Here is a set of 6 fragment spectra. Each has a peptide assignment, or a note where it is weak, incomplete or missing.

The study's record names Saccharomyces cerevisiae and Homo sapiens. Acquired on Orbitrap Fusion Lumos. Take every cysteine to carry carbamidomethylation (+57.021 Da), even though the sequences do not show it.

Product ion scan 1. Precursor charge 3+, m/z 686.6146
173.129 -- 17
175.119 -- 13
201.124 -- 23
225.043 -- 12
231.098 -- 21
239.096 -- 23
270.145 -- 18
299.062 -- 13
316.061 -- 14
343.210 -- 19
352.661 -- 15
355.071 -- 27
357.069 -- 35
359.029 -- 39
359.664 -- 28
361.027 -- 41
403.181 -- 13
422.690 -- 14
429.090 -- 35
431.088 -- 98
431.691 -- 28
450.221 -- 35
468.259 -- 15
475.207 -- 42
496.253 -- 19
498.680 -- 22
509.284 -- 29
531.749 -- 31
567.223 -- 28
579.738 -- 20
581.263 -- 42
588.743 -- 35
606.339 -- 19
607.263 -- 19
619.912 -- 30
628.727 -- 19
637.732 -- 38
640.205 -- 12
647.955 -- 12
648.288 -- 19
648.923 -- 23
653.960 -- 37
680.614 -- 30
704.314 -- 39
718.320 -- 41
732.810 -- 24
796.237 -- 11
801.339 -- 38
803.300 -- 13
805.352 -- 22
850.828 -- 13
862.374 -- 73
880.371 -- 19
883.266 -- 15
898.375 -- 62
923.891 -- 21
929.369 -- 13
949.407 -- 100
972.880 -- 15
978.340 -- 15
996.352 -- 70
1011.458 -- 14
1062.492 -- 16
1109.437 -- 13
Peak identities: 949.407 y9, 862.374 y8, 996.352 b9, 898.375 b9-H3PO4, 475.207 y9²⁺, 581.263 y5, 718.320 y6, 801.339 y15-H3PO4²⁺, 653.960 p-H3PO4³⁺, 450.221 y4, 531.749 y10²⁺, 619.912 y17³⁺, 680.614 p-H2O³⁺, 431.691 y8²⁺, 359.664 y6²⁺, 732.810 y14-H3PO4²⁺, 648.923 y18³⁺, 201.124 b2, 805.352 y7, 498.680 b9²⁺, 923.891 y18-H3PO4²⁺, 880.371 y17-H3PO4²⁺, 496.253 b5, 270.145 b3-H2O, 173.129 a2, 1062.492 y10, 972.880 y18²⁺, 978.340 b9-H2O, 468.259 a5, 422.690 y8-H2O²⁺, 1011.458 b10-H3PO4, 1109.437 b10, 403.181 y7²⁺, 929.369 y17²⁺
Proposed peptide: LSSAHS[Phospho]MSDLSGSHMSSEK 85%; else LSSAHSMS[Phospho]DLSGSHMSSEK 15%
The site of the modification is ambiguous.
Modified residues: phosphorylation on S6

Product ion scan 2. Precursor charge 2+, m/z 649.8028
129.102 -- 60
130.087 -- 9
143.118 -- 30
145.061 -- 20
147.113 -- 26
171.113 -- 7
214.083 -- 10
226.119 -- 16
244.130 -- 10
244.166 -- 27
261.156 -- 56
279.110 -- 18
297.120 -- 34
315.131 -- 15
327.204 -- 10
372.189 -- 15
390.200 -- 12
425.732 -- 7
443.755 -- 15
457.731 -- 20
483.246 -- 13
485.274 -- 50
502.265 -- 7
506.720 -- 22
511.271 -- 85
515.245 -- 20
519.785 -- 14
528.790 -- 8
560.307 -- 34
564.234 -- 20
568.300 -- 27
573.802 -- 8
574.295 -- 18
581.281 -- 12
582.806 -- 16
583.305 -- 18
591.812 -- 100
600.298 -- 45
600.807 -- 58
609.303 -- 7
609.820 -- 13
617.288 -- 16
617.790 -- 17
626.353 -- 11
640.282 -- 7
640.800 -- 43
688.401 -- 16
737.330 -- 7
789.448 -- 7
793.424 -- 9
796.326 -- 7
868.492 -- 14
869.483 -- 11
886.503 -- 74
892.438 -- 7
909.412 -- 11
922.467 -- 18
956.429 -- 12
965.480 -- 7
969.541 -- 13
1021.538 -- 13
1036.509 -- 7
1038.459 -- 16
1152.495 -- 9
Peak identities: 886.503 y8, 129.102 y1-H2O, 261.156 y2, 485.274 y4-H2O, 640.800 p-H2O²⁺, 560.307 y5, 143.118 internal GI-CO, 147.113 y1, 145.061 b2, 688.401 y6, 1038.459 b10, 315.131 b4-H3PO4, 372.189 y3-H2O, 443.755 y8²⁺, 868.492 y8-H2O, 969.541 y9-H3PO4, 390.200 y3, 869.483 y8-NH3, 909.412 b9, 626.353 internal PTKGIE, 244.130 y2-NH3, 327.204 internal PTK, 214.083 b3-H2O, 1152.495 b11, 130.087 y1-NH3, 528.790 y10-H3PO4²⁺, 796.326 b8, 789.448 y7, 171.113 internal GI
Proposed peptide: GSST[Phospho]PTKGIENK 95%
Modified residues: phosphorylation on T4

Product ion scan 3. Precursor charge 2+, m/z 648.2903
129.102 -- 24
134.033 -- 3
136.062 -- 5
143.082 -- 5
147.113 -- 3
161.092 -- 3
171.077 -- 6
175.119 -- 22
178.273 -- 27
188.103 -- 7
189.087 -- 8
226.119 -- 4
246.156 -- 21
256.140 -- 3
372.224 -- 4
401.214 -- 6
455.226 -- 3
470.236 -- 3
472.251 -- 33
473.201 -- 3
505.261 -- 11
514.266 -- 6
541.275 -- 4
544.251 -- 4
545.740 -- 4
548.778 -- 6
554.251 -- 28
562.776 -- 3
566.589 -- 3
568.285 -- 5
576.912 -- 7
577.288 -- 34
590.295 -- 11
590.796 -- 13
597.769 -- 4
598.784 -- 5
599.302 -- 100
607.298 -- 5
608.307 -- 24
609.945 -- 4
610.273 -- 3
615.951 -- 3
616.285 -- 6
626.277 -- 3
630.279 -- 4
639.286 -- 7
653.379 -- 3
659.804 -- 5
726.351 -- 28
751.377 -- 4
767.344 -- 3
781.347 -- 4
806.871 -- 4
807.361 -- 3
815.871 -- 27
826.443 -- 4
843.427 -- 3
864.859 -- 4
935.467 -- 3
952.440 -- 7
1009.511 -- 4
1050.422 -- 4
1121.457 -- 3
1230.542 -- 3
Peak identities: 599.302 p-H3PO4²⁺, 472.251 y4, 726.351 b8-H3PO4, 554.251 y10²⁺, 175.119 y1, 246.156 y2, 505.261 y10-H3PO4²⁺, 189.087 b2, 639.286 p-H2O²⁺, 952.440 b10-H3PO4, 171.077 b2-H2O, 548.778 y11-H3PO4²⁺, 597.769 y11²⁺, 1009.511 y10-H3PO4, 1050.422 b10, 541.275 y5-H3PO4, 545.740 y10-NH3²⁺, 161.092 a2, 1121.457 b11, 455.226 y4-NH3
Proposed peptide: TSPGGRTS[Phospho]PEAR 98%
Modified residues: phosphorylation on S8

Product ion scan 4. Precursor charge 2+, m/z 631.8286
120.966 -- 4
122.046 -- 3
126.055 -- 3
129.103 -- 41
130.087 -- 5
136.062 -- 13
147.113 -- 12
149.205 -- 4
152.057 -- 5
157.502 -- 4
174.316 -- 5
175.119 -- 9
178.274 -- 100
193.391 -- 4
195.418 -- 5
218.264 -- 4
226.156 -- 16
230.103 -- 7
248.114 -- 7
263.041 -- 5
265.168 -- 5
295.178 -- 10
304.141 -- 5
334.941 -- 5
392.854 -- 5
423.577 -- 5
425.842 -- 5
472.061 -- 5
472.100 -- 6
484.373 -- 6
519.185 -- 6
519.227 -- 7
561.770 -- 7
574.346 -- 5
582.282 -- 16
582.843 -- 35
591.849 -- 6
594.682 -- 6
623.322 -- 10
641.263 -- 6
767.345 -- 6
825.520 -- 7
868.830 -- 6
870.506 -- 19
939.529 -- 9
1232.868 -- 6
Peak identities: none made
Proposed peptide: not identified

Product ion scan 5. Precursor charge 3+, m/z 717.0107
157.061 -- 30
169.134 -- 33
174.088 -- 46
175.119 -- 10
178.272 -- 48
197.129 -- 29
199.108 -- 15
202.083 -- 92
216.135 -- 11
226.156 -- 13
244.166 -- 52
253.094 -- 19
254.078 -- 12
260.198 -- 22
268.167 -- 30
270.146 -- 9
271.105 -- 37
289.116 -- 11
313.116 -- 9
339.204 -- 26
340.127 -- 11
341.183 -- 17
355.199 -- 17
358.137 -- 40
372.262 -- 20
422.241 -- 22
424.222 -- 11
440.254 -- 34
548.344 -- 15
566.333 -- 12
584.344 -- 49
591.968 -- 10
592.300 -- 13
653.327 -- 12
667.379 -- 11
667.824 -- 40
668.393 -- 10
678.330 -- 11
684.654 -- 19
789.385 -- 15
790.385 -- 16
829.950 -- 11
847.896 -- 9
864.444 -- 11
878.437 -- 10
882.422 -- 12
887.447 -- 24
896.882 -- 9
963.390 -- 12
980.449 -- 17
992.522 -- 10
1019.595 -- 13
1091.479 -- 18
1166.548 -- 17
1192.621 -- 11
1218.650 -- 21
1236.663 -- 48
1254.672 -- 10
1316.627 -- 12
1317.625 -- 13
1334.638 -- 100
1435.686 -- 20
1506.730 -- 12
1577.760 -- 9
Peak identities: 1334.638 y12, 202.083 b2, 244.166 y2, 584.344 y5, 1236.663 y12-H3PO4, 174.088 a2, 358.137 b4-H2O, 667.824 y12²⁺, 271.105 b3-H2O, 440.254 internal PVAAT, 169.134 internal PV-CO, 268.167 internal PVA, 197.129 internal PV, 339.204 internal PVAA, 887.447 y17²⁺, 1435.686 y13, 372.262 y3, 341.183 internal PDK, 355.199 internal SPVA, 980.449 y8, 1166.548 y10, 789.385 y15²⁺, 199.108 internal TP, 1317.625 y12-NH3, 226.156 y2-H2O, 1316.627 y12-H2O, 566.333 y5-H2O, 1506.730 y14, 667.379 y6-H3PO4, 289.116 b3, 878.437 y17-H2O²⁺, 668.393 y6-H3PO4 iso1, 1577.760 y15, 270.146 internal ATP
Proposed peptide: NSSSPVAATPASVNTT[Phospho]PDKPK 95%
Modified residues: phosphorylation on T16

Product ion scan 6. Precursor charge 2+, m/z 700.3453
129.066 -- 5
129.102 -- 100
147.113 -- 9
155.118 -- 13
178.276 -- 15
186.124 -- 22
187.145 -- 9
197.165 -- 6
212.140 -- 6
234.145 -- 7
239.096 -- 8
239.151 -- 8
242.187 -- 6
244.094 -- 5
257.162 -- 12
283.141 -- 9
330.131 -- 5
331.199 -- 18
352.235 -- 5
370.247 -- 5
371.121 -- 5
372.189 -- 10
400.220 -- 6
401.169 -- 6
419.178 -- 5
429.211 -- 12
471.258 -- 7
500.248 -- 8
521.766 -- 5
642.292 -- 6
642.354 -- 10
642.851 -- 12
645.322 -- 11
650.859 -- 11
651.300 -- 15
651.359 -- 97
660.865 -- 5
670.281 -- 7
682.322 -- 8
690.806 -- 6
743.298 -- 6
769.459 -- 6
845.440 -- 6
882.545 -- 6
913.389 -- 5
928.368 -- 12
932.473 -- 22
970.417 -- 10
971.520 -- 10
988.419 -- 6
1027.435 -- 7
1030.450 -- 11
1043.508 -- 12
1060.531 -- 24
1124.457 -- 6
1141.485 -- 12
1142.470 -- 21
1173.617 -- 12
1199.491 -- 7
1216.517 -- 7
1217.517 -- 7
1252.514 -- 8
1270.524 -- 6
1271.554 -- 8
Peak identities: 129.102 y1-H2O, 651.359 p-H3PO4²⁺, 1060.531 y11-H3PO4, 932.473 y10-H3PO4, 331.199 y3, 1173.617 y12-H3PO4, 1141.485 y11-NH3, 1030.450 y10, 645.322 y7-H3PO4, 971.520 b10-H3PO4, 147.113 y1, 471.258 y5-H3PO4, 234.145 y2, 400.220 y4-H3PO4, 242.187 b2, 845.440 y9-H3PO4, 743.298 y7, 370.247 b3, 352.235 b3-H2O
Proposed peptide: KIQSSLSSAS[Phospho]PSK 95%
Modified residues: phosphorylation on S10